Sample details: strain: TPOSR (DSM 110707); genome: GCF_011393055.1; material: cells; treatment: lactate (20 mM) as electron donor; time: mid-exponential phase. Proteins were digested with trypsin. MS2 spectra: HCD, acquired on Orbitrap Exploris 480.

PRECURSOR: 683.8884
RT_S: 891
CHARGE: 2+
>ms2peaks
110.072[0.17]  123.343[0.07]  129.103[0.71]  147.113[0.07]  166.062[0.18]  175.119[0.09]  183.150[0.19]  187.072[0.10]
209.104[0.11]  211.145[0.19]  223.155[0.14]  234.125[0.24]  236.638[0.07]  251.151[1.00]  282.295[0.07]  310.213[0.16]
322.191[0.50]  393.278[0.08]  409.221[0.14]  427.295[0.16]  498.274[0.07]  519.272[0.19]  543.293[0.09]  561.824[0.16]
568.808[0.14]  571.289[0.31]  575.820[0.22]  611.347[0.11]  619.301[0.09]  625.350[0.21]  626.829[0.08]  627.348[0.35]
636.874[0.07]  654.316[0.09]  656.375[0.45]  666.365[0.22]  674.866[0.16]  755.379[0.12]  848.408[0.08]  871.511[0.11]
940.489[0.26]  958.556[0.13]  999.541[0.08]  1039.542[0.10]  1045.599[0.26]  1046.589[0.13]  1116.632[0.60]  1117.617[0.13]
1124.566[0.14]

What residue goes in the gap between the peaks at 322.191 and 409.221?
Gap: 87.030 | Match: serine (S) | Residue mass: 87.032

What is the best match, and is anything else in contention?
LHASSGTTGKPIVV - 0.99

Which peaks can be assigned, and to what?
427.295 is y4, 871.511 is y9, 958.556 is y10 +S, 1045.599 is y11 +S, 1116.632 is y12 +A, 627.348 is y13++ +H, 251.151 is b2 +LH, 322.191 is b3 +A, 409.221 is b4 +S, 654.316 is b7 +SGT, 755.379 is b8 +T, 940.489 is b10 +GK, 519.272 is b11++ +P, 575.820 is b12++ +I, 625.350 is b13++ +V, 223.155 is a2, 183.150 is internal PI-CO, 209.104 is internal HA, 211.145 is internal PI, 310.213 is internal PIV, 110.072 is H immonium

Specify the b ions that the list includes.
b2, b3, b4, b7, b8, b10, b11, b12 and b13.

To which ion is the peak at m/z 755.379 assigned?
The peak at m/z 755.379 is the ion b8, which here means the first 8 residues (LHASSGTT), charge 1+.

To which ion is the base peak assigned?
m/z 251.151, ion b2, the first 2 residues (LH), charge 1+.

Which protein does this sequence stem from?
Phenylacetate-coenzyme A ligase (GFC01_10480, A0A6N7IT34, Desulfofundulus thermobenzoicus), residues 87 to 100 (other genes whose proteins hold it: 1).